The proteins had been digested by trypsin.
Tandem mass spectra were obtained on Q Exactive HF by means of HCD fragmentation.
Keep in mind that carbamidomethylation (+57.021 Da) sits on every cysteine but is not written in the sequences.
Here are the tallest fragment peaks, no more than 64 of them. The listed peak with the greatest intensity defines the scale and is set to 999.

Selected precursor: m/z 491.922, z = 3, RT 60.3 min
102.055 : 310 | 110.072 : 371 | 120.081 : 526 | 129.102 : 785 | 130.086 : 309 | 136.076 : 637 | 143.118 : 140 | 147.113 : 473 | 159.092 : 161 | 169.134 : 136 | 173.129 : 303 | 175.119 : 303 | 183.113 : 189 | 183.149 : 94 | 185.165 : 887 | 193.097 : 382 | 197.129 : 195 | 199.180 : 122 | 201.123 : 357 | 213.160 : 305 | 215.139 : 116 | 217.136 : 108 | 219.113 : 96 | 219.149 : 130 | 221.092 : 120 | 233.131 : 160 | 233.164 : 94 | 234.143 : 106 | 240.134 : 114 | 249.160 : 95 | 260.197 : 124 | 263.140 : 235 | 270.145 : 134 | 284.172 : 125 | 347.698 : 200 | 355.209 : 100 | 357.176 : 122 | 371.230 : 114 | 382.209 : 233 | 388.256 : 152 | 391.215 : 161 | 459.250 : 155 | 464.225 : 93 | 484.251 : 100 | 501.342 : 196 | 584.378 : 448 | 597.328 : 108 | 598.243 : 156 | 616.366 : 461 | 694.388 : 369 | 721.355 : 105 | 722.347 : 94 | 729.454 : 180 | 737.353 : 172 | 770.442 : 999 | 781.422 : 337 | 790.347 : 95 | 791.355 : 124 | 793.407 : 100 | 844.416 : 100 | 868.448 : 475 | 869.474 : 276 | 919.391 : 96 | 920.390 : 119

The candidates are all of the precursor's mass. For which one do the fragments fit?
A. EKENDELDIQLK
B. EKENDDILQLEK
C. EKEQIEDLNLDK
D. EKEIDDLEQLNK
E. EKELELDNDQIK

It is A, EKENDELDIQLK.

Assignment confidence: high, 99%
Annotation:
  129.102 y1-H2O
  147.113 y1
  616.366 y5
  102.055 a1
  130.086 y1-NH3
  501.342 y4
  729.454 y6
  598.243 b5-H2O
  388.256 y3
  260.197 y2
  240.134 b2-H2O
  371.230 y3-NH3